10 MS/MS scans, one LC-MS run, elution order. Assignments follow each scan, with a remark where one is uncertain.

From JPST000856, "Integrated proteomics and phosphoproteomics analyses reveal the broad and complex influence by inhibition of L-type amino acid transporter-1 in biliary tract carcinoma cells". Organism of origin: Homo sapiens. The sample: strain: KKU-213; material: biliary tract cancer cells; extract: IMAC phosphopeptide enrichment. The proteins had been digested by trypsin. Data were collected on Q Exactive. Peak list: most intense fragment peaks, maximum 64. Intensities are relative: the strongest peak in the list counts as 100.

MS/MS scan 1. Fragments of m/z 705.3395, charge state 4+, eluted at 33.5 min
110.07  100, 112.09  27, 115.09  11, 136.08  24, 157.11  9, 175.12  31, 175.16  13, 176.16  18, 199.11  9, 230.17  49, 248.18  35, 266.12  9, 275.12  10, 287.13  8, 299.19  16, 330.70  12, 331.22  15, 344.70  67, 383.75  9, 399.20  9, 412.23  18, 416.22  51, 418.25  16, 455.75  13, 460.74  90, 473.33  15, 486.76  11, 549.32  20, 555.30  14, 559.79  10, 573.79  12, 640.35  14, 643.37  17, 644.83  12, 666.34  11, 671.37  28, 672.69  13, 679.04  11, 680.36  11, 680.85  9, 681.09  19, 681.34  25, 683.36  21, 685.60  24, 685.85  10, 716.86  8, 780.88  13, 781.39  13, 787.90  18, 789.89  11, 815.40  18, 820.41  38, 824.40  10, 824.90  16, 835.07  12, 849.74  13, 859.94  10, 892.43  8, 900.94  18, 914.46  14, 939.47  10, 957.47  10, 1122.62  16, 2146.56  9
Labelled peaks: y1 +R 175.12 | y4 +PGS 416.22 | y11++ 644.83 | y12++ +A 680.36 | y14++ +SQ 787.90 | y16++ +PE 900.94 | b1 +(tmt)-T 331.22 | b2 +S 418.25 | b4++ +NR 344.70 | y1-H2O 157.11 | y4-NH3 399.20 | y5-NH3 555.30 | y6-NH3 683.36 | y7-NH3 820.41 | y8-NH3 957.47 | y16-NH3++ 892.43 | b4-NH3 671.37 | b6-H3PO4++ 460.74 | b8-H3PO4++ 573.79 | b11-H3PO4++ 716.86 | b12-H3PO4++ 780.88 | b13-H3PO4++ 824.40 | parent-H3PO4++++ 680.85 | int HQ 266.12 | int HH 275.12 | int SQA 287.13 | H immonium 110.07 | R-NH3 immonium 112.09 | Y immonium 136.08 | intact tag 230.17 | b12-H3PO4++ isotope 781.39 | b13-H3PO4++ isotope 824.90
Peptide: (tmt)-TSNRYS(ph)PESQAQSVHHQRPGSR
Assignment confidence: very high, 99%
Other possibilities: none

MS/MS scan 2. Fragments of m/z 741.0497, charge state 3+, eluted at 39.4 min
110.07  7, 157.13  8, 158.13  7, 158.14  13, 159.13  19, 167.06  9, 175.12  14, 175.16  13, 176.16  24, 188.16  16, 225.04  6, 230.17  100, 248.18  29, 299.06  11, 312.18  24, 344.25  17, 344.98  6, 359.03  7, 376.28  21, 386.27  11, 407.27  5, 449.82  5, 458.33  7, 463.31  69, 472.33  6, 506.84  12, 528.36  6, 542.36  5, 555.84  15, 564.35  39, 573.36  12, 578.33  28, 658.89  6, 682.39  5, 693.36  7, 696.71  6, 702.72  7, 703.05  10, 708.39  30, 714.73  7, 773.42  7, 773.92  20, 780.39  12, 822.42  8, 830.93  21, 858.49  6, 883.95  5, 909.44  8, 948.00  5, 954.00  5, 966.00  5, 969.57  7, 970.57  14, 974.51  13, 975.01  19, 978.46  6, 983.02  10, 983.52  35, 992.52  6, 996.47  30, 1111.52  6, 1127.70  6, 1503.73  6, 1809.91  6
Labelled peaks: y1 +K(tmt) 376.28 | y2 +S 463.31 | y3 +D 578.33 | y4 +D 693.36 | y5 +S 780.39 | y6 +E 909.44 | y7 +S 996.47 | b1 +(tmt)-R 386.27 | b4++ +K(tmt)SL 472.33 | y7-H2O 978.46 | b3-NH3++ 407.27 | b5-H3PO4++ 506.84 | b6-H3PO4 1127.70 | b6-H3PO4++ 564.35 | b10-H3PO4++ 773.42 | b11-H3PO4++ 830.93 | parent-H3PO4+++ 708.39 | intact tag 230.17
Peptide: (tmt)-RK(tmt)SLS(ph)DSESDDSK(tmt)
Assignment confidence: high, 95%
Other possibilities: none

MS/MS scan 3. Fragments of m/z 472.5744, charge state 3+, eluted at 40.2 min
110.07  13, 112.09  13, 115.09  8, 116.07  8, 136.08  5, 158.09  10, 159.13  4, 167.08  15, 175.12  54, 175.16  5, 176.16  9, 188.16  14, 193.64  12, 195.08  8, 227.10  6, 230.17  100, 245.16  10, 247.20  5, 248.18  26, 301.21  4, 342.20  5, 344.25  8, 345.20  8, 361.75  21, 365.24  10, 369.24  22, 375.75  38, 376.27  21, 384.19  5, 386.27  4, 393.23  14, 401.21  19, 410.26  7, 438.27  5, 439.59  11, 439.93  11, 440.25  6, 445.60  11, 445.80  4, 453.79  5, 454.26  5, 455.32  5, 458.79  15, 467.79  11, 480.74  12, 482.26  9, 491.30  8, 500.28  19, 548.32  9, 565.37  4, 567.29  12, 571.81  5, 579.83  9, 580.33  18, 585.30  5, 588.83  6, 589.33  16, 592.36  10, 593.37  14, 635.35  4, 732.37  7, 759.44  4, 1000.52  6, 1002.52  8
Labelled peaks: y1 +K(tmt) 376.27 | y2 +D 491.30 | y3 +G 548.32 | y4 +S 635.35 | b1 +(tmt)-R 386.27 | b1++ 193.64 | y6-H3PO4++ 401.21 | b2-NH3 500.28 | b4-H3PO4++ 342.20 | R-NH3 immonium 112.09 | intact tag 230.17
Peptide: (tmt)-RMPS(ph)SGDK(tmt)
Assignment confidence: high, 90%
Other possibilities: none

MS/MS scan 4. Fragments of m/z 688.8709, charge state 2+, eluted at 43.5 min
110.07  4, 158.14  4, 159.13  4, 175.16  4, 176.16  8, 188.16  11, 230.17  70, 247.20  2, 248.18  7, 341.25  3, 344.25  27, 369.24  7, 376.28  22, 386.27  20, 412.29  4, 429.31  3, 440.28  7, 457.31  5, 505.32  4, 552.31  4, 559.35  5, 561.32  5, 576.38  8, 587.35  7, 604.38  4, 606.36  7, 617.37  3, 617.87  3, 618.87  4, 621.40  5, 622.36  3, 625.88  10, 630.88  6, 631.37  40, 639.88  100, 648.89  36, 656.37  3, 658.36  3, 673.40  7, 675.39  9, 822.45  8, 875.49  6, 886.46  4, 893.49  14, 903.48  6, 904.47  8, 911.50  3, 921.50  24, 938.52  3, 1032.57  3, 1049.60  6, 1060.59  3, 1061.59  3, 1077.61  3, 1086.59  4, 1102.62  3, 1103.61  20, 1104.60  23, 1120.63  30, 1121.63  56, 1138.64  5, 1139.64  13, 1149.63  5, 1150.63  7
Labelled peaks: y1 +K(tmt) 376.28 | y2 +E 505.32 | y3 +T 606.36 | b1 +(tmt)-R 386.27 | b2 +A 457.31 | b3 +F 604.38 | y4-H3PO4 675.39 | y5-H3PO4 822.45 | y6-H3PO4 893.49 | b2-NH3 440.28 | b3-NH3 587.35 | b4-H3PO4 673.40 | b6-H3PO4 903.48 | a2 429.31 | a3 576.38 | parent-H3PO4++ 639.88 | intact tag 230.17
Peptide: (tmt)-RAFS(ph)TEK(tmt)
Assignment confidence: very high, 98%
Other possibilities: none

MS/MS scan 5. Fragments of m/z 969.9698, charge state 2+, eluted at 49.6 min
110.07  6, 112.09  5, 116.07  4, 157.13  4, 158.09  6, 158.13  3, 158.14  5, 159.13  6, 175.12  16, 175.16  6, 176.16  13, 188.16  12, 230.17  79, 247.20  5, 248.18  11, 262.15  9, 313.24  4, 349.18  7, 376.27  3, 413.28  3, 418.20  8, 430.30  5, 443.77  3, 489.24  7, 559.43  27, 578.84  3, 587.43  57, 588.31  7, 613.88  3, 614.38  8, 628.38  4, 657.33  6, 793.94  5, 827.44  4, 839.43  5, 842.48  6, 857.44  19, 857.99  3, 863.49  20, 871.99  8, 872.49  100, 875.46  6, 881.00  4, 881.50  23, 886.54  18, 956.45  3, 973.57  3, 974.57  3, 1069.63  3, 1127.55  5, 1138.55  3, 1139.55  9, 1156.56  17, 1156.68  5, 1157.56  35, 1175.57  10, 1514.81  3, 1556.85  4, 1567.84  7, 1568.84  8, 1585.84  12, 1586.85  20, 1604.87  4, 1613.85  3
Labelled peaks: y1 +R 175.12 | y2 +S 262.15 | y3 +S 349.18 | b1 +(tmt)-K(tmt) 587.43 | b4 +PSD 886.54 | b5 +S 973.57 | y1-NH3 158.09 | y4-H3PO4 418.20 | y5-H3PO4 489.24 | y6-H3PO4 588.31 | b6-NH3 1069.63 | a1 559.43 | R-NH3 immonium 112.09 | intact tag 230.17 | b5 isotope 974.57
Peptide: (tmt)-K(tmt)PSDSLS(ph)VAS(ph)SSR
Assignment confidence: high, 85%
Other possibilities: (tmt)-K(tmt)PSDS(ph)LSVAS(ph)SSR - very low, 5%
Same sequence; the site is what is uncertain.

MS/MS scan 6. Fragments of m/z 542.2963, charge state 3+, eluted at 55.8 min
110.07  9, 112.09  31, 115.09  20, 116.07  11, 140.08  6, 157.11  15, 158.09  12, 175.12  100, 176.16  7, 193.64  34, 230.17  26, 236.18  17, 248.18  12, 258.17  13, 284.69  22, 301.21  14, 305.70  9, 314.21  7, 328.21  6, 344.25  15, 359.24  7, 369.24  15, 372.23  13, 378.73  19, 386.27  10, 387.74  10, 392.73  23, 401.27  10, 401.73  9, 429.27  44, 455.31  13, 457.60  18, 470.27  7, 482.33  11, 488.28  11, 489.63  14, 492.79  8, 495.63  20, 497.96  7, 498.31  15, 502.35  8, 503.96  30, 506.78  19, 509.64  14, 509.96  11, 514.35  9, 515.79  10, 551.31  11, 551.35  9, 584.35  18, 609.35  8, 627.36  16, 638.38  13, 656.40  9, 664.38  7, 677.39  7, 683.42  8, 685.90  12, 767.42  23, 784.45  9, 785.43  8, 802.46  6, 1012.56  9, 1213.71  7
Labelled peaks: y1 +R 175.12 | y4++ +ALR 258.17 | y6++ +VE 372.23 | b1 +(tmt)-R 386.27 | b1++ 193.64 | y1-H2O 157.11 | y1-NH3 158.09 | y4-NH3 498.31 | y5-NH3 627.36 | b2-NH3 482.33 | b3-H3PO4++ 284.69 | b4-H3PO4++ 328.21 | b5-H3PO4 784.45 | b5-H3PO4++ 392.73 | b7-H3PO4 1012.56 | b7-H3PO4++ 506.78 | parent-H3PO4+++ 509.64 | int EALR 470.27 | R-NH3 immonium 112.09 | intact tag 230.17
Peptide: (tmt)-RLS(ph)SEVEALRR
Assignment confidence: high, 85%
Other possibilities: (tmt)-RLSS(ph)EVEALRR - very low, 15%
Same sequence; the site is what is uncertain.

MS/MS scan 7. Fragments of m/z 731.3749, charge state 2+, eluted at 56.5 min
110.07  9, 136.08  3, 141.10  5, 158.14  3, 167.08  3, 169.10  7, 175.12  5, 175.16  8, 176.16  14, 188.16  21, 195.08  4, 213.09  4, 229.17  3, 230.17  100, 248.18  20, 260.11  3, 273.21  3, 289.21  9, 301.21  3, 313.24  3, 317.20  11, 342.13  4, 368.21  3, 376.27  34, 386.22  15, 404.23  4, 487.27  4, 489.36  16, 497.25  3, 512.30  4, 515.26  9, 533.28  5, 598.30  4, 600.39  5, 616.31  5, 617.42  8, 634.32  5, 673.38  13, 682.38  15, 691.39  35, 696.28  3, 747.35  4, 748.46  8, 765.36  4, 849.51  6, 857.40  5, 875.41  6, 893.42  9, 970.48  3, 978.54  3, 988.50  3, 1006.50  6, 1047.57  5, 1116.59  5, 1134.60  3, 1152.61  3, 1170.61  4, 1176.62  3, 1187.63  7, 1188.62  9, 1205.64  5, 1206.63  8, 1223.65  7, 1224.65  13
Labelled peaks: y1 +K(tmt) 376.27 | y2 +L 489.36 | y3 +Q 617.42 | y4 +M 748.46 | y5 +T 849.51 | y6 +E 978.54 | b1 +(tmt)-S 317.20 | y3-NH3 600.39 | y7-H3PO4 1047.57 | b2-H3PO4 386.22 | b3-H3PO4 515.26 | b4-H3PO4 616.31 | b4-H2O 696.28 | b5-H3PO4 747.35 | b6-H3PO4 875.41 | b7-H3PO4 988.50 | a1 289.21 | parent-H3PO4++ 682.38 | intact tag 230.17
Peptide: (tmt)-SS(ph)ETMQLK(tmt)
Assignment confidence: moderate, 75%
Other possibilities: (tmt)-SSET(ph)MQLK(tmt) - very low, 25%
Same sequence; the site is what is uncertain.

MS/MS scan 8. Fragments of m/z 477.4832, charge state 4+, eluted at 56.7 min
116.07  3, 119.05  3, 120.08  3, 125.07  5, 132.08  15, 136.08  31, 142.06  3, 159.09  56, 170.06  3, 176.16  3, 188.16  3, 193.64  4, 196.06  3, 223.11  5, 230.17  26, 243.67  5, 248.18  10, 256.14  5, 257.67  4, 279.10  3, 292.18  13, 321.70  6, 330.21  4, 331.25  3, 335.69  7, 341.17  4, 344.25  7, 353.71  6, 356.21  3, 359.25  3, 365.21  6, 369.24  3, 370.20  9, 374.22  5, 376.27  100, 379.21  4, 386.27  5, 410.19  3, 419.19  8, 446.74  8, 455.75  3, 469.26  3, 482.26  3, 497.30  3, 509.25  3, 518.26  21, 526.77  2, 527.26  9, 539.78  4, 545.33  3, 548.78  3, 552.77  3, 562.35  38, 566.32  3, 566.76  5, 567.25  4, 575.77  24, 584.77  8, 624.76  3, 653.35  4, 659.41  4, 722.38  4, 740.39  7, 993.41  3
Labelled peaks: y1 +K(tmt) 376.27 | y2 +W 562.35 | y3 +P 659.41 | y3++ 330.21 | y6++ +YDD 526.77 | b1 +(tmt)-R 386.27 | b1++ 193.64 | b2++ +Q 257.67 | b3++ +S(ph) 341.17 | b7++ 567.25 | b8++ +D 624.76 | y1-NH3 359.25 | y2-NH3 545.33 | y3-NH3++ 321.70 | b2-NH3 497.30 | b3-H3PO4++ 292.18 | b4-H3PO4++ 335.69 | b5-H3PO4++ 379.21 | b5-H2O++ 419.19 | b7-H3PO4++ 518.26 | b8-H3PO4++ 575.77 | int YD 279.10 | Y immonium 136.08 | W immonium 159.09 | intact tag 230.17
Peptide: (tmt)-RQS(ph)SSYDDPWK(tmt)
Assignment confidence: very high, 98%
Other possibilities: none

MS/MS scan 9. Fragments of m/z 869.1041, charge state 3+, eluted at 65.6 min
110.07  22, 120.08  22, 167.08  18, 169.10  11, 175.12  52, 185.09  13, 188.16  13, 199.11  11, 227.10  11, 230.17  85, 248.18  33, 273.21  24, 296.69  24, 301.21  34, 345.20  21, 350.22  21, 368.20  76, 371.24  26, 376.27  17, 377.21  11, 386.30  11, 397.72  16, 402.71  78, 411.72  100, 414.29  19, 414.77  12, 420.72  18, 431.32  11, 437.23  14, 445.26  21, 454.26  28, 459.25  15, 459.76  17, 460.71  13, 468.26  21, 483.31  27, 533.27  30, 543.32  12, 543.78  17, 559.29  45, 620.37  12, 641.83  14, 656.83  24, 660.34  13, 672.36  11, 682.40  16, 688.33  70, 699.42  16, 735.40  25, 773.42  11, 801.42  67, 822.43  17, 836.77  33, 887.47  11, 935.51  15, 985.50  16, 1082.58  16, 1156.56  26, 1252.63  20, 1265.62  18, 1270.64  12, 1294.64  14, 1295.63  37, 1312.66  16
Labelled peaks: y1 +R 175.12 | y3 +PV 371.24 | y6 +ATR 699.42 | y6++ 350.22 | y10++ 543.78 | y12 +PE 1312.66 | y12++ 656.83 | b1 +(tmt)-A 301.21 | b2 +L 414.29 | b6++ 460.71 | y6-NH3 682.40 | y12-H2O 1294.64 | y12-NH3 1295.63 | b3-H3PO4 483.31 | b4-H3PO4 620.37 | b5-H3PO4 735.40 | b5-H3PO4++ 368.20 | b6-H3PO4 822.43 | b6-H3PO4++ 411.72 | b7-H3PO4 935.51 | b7-H3PO4++ 468.26 | b8-H3PO4 1082.58 | a1 273.21 | a2 386.30 | int PE-CO 199.11 | int PE 227.10 | H immonium 110.07 | F immonium 120.08 | intact tag 230.17
Peptide: (tmt)-ALS(ph)HDSIFIPESGQDATRPVR
Assignment confidence: moderate, 75%
Other possibilities: (tmt)-ALSHDS(ph)IFIPESGQDATRPVR - very low, 25%
Same sequence; the site is what is uncertain.

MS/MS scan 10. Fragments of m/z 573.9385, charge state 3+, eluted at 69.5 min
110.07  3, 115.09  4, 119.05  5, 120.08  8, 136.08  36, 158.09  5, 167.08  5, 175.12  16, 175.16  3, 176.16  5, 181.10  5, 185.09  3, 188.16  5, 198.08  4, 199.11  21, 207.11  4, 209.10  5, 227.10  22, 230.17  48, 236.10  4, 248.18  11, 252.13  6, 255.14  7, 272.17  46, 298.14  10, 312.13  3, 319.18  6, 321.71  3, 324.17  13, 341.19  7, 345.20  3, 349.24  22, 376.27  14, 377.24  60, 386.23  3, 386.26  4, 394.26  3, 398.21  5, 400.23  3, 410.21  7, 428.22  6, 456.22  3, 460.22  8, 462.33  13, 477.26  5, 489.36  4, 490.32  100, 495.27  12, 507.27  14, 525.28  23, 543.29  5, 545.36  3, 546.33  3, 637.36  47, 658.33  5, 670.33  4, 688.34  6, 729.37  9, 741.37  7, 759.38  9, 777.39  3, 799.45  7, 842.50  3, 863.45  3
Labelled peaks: y1 +R 175.12 | y2 +P 272.17 | y5++ +PSS(ph) 312.13 | b1 +(tmt)-F 377.24 | b2 +L 490.32 | b3 +M(ox) 637.36 | b5 +PE 863.45 | y1-NH3 158.09 | y2-NH3 255.14 | y3-H3PO4 341.19 | y4-H3PO4 428.22 | y5-H3PO4 525.28 | y6-H3PO4 688.34 | y7-H3PO4 759.38 | b5-CH4SO 799.45 | a1 349.24 | a2 462.33 | int PS-H2O 167.08 | int PS 185.09 | int PE-CO 199.11 | int PE 227.10 | int PEA 298.14 | F immonium 120.08 | Y immonium 136.08 | intact tag 230.17
Peptide: (tmt)-FLM(ox)PEAYPSS(ph)PR
Assignment confidence: high, 95%
Other possibilities: none